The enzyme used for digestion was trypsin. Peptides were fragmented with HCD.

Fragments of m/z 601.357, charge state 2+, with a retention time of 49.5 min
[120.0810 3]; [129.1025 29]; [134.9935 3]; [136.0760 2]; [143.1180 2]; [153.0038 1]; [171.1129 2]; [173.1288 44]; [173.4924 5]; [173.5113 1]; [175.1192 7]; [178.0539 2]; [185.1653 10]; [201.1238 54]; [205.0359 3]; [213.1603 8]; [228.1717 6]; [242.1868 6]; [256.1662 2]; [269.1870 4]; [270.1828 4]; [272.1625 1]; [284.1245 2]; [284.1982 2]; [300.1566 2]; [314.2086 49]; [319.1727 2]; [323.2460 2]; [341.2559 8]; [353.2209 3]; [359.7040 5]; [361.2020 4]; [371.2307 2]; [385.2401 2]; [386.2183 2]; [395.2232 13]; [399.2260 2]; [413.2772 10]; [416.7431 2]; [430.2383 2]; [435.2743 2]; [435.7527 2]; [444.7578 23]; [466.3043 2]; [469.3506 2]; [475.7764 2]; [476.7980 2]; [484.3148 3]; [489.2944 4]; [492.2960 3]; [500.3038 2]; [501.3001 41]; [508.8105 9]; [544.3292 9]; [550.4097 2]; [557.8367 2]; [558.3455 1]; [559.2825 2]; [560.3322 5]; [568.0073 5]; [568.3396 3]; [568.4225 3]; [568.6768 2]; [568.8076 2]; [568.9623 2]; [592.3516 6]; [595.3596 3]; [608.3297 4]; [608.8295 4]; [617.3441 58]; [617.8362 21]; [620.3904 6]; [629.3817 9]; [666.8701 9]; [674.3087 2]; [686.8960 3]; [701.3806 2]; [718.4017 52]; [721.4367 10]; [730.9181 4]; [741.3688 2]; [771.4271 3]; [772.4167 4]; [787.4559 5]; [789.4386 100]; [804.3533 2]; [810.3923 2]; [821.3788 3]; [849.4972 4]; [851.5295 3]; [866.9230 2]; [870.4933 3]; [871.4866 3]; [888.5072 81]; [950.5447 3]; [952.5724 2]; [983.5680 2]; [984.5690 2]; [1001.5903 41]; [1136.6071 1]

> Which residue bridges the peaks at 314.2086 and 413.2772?
gap=99.0686; residue=valine (V); residue mass=99.0684

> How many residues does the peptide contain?
Number of residues: 11.

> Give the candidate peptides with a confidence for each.
SIIVATGAKWR
Match probability: 0.99

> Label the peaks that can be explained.
mz,ion
143.1180,internal VA-28
171.1129,internal VA
173.1288,a_2
175.1192,y_1
185.1653,internal IV-28
201.1238,b_2
213.1603,internal IV
272.1625,internal VAT
284.1982,internal IVA
314.2086,b_3
359.7040,y_6(2+)
361.2020,y_2
386.2183,y_7-18(2+)
395.2232,y_7(2+)
413.2772,b_4
435.7527,y_8-18(2+)
444.7578,y_8(2+)
466.3043,b_5-18
484.3148,b_5
489.2944,y_3
492.2960,y_9-18(2+)
501.3001,y_9(2+)
557.8367,y_10(2+)
560.3322,y_4
592.3516,p-18(2+)
701.3806,y_6-17
718.4017,y_6
771.4271,y_7-18
772.4167,y_7-17
789.4386,y_7
870.4933,y_8-18
871.4866,y_8-17
888.5072,y_8
984.5690,y_9-17
1001.5903,y_9

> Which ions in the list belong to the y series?
y1, y2, y3, y4, y6, y7, y8, y9 and y10.

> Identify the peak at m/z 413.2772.
The signal at m/z 413.2772 corresponds to b_4, namely the first 4 residues (SIIV), charge 1+.